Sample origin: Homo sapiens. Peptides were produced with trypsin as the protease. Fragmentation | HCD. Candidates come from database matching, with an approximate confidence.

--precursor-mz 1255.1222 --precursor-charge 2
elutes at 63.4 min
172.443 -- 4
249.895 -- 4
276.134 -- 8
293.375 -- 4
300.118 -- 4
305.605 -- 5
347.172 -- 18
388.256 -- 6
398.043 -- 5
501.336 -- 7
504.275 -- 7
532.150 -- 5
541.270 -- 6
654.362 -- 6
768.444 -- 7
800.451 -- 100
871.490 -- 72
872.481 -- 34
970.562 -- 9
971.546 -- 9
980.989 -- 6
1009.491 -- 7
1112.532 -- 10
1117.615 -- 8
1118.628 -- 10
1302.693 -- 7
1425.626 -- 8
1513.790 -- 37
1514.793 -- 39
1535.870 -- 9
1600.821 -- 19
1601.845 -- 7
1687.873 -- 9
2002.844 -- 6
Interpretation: FQALSM(+15.99)QSSPNGQFVAPSDIQLK
Confidence: firm, 99%
Runners-up: none in contention
PTMs: oxidation on M6
Elemental formula: C110H173N29O36S
Matched intensity: 70%
Cleavages seen: 12 of 22
Taxon: Homo sapiens
Order taken from the database: F1-Q2, L4-Q7, P10-N11, G12-Q13, P17-D19, Q21-K23
Marked peaks:
172.443 -- 4 ?
249.895 -- 4 ?
276.134 -- 8 b2
293.375 -- 4 ?
300.118 -- 4 internal PSD
305.605 -- 5 ?
347.172 -- 18 b3
388.256 -- 6 y3
398.043 -- 5 ?
501.336 -- 7 y4
504.275 -- 7 ?
532.150 -- 5 ?
541.270 -- 6 ?
654.362 -- 6 ?
768.444 -- 7 ?
800.451 -- 100 y7
871.490 -- 72 y8
872.481 -- 34 ?
970.562 -- 9 y9
971.546 -- 9 ?
980.989 -- 6 ?
1009.491 -- 7 ?
1112.532 -- 10 ?
1117.615 -- 8 y10
1118.628 -- 10 y10 isotope
1302.693 -- 7 y12
1425.626 -- 8 ?
1513.790 -- 37 y14
1514.793 -- 39 y14 isotope
1535.870 -- 9 ?
1600.821 -- 19 y15
1601.845 -- 7 ?
1687.873 -- 9 y16
2002.844 -- 6 ?